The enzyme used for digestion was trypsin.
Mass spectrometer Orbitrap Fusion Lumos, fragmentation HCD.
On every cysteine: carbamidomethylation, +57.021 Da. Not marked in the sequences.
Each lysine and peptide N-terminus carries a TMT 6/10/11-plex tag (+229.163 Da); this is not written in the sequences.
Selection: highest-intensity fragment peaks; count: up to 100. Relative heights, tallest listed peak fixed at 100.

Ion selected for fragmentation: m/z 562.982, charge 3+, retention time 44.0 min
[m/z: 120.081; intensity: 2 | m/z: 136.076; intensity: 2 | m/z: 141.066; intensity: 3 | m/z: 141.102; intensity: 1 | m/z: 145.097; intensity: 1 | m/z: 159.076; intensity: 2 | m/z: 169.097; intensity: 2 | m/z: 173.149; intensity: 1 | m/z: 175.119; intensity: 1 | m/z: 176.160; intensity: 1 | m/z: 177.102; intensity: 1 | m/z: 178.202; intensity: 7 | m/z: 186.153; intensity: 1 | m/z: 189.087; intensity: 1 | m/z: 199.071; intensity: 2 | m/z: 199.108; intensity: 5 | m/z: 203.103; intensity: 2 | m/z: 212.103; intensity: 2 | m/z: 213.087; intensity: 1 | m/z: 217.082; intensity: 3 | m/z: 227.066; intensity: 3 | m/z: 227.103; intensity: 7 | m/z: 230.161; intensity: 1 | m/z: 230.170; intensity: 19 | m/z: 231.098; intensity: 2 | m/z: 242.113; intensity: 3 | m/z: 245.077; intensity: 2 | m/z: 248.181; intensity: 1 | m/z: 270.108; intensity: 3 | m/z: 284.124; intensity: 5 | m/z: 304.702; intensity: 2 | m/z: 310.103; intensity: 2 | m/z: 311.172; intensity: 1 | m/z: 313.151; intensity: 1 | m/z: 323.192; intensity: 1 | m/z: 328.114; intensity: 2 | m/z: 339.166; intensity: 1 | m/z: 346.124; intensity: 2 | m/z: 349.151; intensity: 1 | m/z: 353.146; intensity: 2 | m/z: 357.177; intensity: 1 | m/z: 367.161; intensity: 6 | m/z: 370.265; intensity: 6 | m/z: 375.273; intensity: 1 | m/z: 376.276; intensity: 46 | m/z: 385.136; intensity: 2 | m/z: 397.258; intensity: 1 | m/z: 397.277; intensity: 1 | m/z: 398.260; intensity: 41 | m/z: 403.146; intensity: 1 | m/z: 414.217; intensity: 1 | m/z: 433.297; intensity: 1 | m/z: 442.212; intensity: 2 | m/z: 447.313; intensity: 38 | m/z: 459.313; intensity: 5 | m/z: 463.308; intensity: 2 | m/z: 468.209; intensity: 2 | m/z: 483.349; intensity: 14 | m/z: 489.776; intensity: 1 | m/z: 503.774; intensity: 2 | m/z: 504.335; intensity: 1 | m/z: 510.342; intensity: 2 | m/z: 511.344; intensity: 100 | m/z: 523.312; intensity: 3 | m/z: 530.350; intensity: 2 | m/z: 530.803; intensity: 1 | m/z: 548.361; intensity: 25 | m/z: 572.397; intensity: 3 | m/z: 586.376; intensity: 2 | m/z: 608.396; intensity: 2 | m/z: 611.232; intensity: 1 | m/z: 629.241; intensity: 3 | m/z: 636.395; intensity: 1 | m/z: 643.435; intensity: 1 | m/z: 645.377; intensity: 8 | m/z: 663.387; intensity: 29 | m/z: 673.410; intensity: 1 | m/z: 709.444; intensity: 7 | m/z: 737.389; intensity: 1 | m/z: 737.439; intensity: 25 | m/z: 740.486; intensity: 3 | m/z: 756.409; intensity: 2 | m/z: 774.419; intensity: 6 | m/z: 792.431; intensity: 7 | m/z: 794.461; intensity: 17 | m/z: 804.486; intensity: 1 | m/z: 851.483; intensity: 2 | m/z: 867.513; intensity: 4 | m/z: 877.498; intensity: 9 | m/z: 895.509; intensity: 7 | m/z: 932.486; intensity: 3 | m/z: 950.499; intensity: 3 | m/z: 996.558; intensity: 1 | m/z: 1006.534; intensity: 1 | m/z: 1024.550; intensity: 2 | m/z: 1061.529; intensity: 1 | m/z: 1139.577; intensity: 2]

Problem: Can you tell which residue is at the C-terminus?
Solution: Lysine [K].

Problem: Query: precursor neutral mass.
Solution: Mass (neutral) 1685.924 Da, computed as (m/z − 1.00728) × 3.

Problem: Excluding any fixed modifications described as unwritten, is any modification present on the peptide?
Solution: Negative.

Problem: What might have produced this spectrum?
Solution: PALPEGTEDTAK
Posterior probability: 0.99
Alternatives: none found

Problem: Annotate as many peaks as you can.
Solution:
| m/z | ion |
|---|---|
| 141.066 | internal GT-H2O |
| 159.076 | internal GT |
| 189.087 | internal DT-CO |
| 199.071 | internal DT-H2O |
| 199.108 | internal PE-CO |
| 203.103 | internal TE-CO |
| 213.087 | internal TE-H2O |
| 217.082 | internal DT |
| 227.066 | internal ED-H2O |
| 227.103 | internal PE |
| 230.170 | cleaved tag |
| 231.098 | internal TE |
| 245.077 | internal ED |
| 284.124 | internal PEG |
| 323.192 | y4-H2O++ |
| 328.114 | internal TED-H2O |
| 346.124 | internal TED |
| 370.265 | a2 |
| 376.276 | y1 |
| 398.260 | b2 |
| 403.146 | internal GTED |
| 447.313 | y2 |
| 483.349 | a3 |
| 511.344 | b3 |
| 530.350 | y3-H2O |
| 548.361 | y3 |
| 608.396 | b4 |
| 629.241 | internal PEGTED |
| 645.377 | y4-H2O |
| 663.387 | y4 |
| 709.444 | a5 |
| 737.439 | b5 |
| 774.419 | y5-H2O |
| 792.431 | y5 |
| 794.461 | b6 |
| 867.513 | a7 |
| 877.498 | b7-H2O |
| 895.509 | b7 |
| 932.486 | y7-H2O |
| 950.499 | y7 |
| 996.558 | a8 |
| 1006.534 | b8-H2O |
| 1024.550 | b8 |
| 1061.529 | y8-H2O |
| 1139.577 | b9 |

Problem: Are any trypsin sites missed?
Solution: None.

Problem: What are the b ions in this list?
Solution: b2, b3, b4, b5, b6, b7, b8 and b9.

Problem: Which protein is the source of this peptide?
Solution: Gelsolin (Gsn, P13020), residues 276 to 287.

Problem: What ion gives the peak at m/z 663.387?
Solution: That peak, m/z 663.387, is y4: the last 4 residues (DTAK), charge 1+.